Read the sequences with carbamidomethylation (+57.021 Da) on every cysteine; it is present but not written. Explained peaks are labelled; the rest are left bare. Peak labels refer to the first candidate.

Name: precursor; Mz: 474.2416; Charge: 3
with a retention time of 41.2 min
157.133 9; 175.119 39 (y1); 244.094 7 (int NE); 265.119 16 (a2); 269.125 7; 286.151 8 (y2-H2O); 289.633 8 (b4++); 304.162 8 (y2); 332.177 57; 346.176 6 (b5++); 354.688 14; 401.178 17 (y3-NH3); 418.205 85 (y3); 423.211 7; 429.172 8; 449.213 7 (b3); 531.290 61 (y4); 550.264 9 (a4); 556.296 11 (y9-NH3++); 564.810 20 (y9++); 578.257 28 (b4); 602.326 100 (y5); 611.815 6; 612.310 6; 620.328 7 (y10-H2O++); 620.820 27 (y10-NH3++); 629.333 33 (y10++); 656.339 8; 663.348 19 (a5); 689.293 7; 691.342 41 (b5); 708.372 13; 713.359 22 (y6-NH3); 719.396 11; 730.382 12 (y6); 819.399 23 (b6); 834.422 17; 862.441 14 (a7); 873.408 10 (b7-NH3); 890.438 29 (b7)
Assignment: YERELQAINER
P(correct): 0.90
Chemical formula: C60H97N19O21
Calculated monoisotopic mass: 1419.7106 Da
Error: -5.4 ppm
Intensity explained: 80%
Organism: Ramazzottius varieornatus
Observed mass: 1419.703 Da
Residues whose order the peaks leave open: none

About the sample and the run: Organisms in this study: Ramazzottius varieornatus and Hypsibius exemplaris. Sample details: material: storage cells; treatment: starved 48 h. Digestion protease: trypsin. The mass spectrometer used was Orbitrap Exploris 480, with HCD as the fragmentation method.